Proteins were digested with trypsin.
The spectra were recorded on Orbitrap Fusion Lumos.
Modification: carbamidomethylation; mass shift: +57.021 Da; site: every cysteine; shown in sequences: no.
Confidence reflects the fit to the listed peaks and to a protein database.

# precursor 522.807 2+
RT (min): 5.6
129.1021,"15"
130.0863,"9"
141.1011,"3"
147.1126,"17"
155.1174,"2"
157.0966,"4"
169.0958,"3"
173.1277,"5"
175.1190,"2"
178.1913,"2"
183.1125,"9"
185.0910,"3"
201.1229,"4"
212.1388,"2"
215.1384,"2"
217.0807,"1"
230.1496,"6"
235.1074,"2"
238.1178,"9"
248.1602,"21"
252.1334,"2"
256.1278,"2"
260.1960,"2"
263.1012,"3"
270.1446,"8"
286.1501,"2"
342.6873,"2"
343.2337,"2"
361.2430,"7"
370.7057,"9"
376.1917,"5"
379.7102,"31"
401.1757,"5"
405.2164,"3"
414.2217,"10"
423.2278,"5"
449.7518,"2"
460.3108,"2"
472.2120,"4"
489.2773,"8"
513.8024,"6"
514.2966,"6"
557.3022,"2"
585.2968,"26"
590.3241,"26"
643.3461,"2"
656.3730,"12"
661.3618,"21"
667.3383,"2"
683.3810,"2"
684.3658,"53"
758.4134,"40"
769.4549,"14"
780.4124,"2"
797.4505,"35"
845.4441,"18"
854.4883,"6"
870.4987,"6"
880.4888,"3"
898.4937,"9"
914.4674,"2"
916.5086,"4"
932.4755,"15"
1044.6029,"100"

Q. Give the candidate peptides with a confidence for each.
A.
1. REDALVLTK (confidence 0.99)

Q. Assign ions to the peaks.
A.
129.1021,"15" y1-H2O
130.0863,"9" y1-NH3
141.1011,"3" ?
147.1126,"17" y1
155.1174,"2" ?
157.0966,"4" ?
169.0958,"3" ?
173.1277,"5" ?
175.1190,"2" ?
178.1913,"2" ?
183.1125,"9" ?
185.0910,"3" ?
201.1229,"4" ?
212.1388,"2" ?
215.1384,"2" ?
217.0807,"1" ?
230.1496,"6" y2-H2O
235.1074,"2" ?
238.1178,"9" ?
248.1602,"21" y2
252.1334,"2" ?
256.1278,"2" ?
260.1960,"2" ?
263.1012,"3" ?
270.1446,"8" ?
286.1501,"2" b2
342.6873,"2" b6++
343.2337,"2" y3-H2O
361.2430,"7" y3
370.7057,"9" ?
376.1917,"5" ?
379.7102,"31" ?
401.1757,"5" b3
405.2164,"3" ?
414.2217,"10" ?
423.2278,"5" ?
449.7518,"2" b8++
460.3108,"2" y4
472.2120,"4" b4
489.2773,"8" ?
513.8024,"6" precursor-H2O++
514.2966,"6" precursor-NH3++
557.3022,"2" a5
585.2968,"26" b5
590.3241,"26" ?
643.3461,"2" ?
656.3730,"12" a6
661.3618,"21" ?
667.3383,"2" b6-NH3
683.3810,"2" ?
684.3658,"53" b6
758.4134,"40" ?
769.4549,"14" a7
780.4124,"2" ?
797.4505,"35" b7
845.4441,"18" ?
854.4883,"6" ?
870.4987,"6" y8-H2O
880.4888,"3" b8-H2O
898.4937,"9" b8
914.4674,"2" ?
916.5086,"4" ?
932.4755,"15" ?
1044.6029,"100" precursor

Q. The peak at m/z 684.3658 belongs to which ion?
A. mz=684.3658; ion=b6; description=the first 6 residues (REDALV), charge 1+

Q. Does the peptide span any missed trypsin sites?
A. Uncut after R1; total 1.